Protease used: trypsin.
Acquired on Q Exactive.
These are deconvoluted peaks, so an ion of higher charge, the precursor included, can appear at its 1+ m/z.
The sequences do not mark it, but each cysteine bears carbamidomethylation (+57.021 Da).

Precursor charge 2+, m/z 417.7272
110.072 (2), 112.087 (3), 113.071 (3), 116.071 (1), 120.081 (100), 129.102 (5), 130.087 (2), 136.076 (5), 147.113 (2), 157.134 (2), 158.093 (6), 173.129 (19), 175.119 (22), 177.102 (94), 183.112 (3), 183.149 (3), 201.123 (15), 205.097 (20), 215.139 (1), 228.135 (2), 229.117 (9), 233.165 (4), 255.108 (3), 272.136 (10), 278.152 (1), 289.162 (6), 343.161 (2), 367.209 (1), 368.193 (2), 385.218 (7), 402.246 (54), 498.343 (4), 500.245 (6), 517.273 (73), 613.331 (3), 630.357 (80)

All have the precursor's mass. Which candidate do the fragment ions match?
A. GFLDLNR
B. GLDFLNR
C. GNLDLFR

A, sequence GFLDLNR. b and y ions matched in the spectrum: 6 for A, 3 for B and 1 for C.

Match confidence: 0.99
Fragment assignments: 112.087 (imm(R-17)) | 120.081 (imm(F)) | 158.093 (y1-17) | 175.119 (y1) | 177.102 (a2) | 201.123 (internal-LD-28) | 205.097 (b2) | 228.135 (internal-LN) | 229.117 (internal-LD) | 272.136 (y2-17) | 289.162 (y2) | 343.161 (internal-DLN) | 385.218 (y3-17) | 402.246 (y3) | 500.245 (y4-17) | 517.273 (y4) | 613.331 (y5-17) | 630.357 (y5)